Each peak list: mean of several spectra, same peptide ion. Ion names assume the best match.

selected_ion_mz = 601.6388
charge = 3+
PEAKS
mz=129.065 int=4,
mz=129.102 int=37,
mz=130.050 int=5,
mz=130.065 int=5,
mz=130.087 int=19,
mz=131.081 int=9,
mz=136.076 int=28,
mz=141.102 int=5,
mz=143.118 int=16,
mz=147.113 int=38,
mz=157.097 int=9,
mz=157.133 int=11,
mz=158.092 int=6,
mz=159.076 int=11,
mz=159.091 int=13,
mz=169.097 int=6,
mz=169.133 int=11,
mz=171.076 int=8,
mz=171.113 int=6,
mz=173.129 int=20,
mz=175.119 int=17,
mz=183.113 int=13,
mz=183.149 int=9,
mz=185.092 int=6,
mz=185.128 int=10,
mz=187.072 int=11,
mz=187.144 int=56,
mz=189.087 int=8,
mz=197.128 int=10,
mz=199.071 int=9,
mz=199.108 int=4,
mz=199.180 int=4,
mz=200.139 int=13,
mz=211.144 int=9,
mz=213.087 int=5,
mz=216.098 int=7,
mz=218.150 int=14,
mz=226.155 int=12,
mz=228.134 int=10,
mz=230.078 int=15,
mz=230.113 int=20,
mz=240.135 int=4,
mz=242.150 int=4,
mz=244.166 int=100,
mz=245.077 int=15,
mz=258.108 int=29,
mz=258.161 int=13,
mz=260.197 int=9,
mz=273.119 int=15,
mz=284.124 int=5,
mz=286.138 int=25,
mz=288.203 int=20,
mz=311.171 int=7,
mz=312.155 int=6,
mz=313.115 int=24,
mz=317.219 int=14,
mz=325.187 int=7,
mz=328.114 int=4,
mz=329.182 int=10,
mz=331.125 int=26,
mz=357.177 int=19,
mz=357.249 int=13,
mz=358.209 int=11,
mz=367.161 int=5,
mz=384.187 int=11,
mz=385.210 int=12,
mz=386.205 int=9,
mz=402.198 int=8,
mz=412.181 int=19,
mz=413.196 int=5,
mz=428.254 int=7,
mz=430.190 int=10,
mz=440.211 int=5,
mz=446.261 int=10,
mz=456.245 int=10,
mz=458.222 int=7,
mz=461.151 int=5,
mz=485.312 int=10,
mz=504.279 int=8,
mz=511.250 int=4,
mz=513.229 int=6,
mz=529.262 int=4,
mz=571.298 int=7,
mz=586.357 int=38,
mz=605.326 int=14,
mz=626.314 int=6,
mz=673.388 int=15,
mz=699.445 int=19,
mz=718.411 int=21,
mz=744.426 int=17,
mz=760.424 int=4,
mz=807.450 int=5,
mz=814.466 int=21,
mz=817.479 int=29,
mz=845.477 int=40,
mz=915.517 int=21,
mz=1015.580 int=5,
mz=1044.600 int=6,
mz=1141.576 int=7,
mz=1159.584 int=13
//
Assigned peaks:
  129.10 y1-H2O+
  130.09 y1-NH3+
  147.11 y1+
  226.16 y2-H2O+
  230.08 b3+
  244.17 y2+
  313.12 b4-H2O+
  331.13 b4+
  357.25 y3+
  402.20 a5+
  412.18 b5-H2O+
  430.19 b5+
  458.22 DLTQ internal
  461.15 N[Deamidated]ETD internal
  485.31 y4+
  513.23 b6-H2O+
  586.36 y5+
  626.31 b7-H2O+
  699.45 y6+
  814.47 y7+
  915.52 y8+
  1141.58 y10-H2O+
  1159.58 y10+
Best hit: GGDTVTLN[Deamidated]ETDLTQIPK
P(correct): 0.99
PTMs: deamidation on N8
Explained intensity: 35%
Protein's organism: Escherichia coli
Stretches of unproven order: G1-D3, T6-L7, N8-E9

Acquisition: The sample under study is from Escherichia coli. Precursor fragmentation: HCD.